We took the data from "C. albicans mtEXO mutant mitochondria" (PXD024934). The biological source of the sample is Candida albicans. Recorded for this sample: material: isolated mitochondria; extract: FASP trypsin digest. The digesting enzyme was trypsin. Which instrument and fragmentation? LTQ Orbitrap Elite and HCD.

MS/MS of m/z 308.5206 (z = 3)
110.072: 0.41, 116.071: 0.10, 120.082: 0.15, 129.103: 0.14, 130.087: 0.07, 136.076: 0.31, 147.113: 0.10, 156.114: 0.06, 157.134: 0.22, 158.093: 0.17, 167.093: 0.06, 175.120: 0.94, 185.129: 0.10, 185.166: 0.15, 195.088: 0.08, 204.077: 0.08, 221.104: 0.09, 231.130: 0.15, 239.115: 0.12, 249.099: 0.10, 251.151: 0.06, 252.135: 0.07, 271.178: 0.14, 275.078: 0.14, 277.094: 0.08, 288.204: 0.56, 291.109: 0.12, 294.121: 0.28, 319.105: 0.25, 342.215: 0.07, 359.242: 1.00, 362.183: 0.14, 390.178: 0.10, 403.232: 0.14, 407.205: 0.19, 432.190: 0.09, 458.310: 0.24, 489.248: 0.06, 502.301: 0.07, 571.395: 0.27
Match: NTHLVAIR
Confidence in the match: very high
Alternative assignments: -
PTMs: none
Theoretical neutral mass: 922.5348 Da
Matched intensity: 57%
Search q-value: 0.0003
Protein match: Pho91p (PHO91, Q59VZ6)
Residues: 636-643
Neutral mass: 922.540 Da
Order not fixed by the main ion series: N1-H3
Fragment ions:
* 110.072 = H immonium
* 157.134 = AI-CO internal
* 158.093 = y1-NH3+
* 175.120 = y1+
* 185.129 = AI internal
* 221.104 = TH-H2O internal
* 239.115 = TH internal
* 251.151 = HL internal
* 271.178 = y2-NH3+
* 288.204 = y2+
* 342.215 = y3-NH3+
* 359.242 = y3+
* 458.310 = y4+
* 571.395 = y5+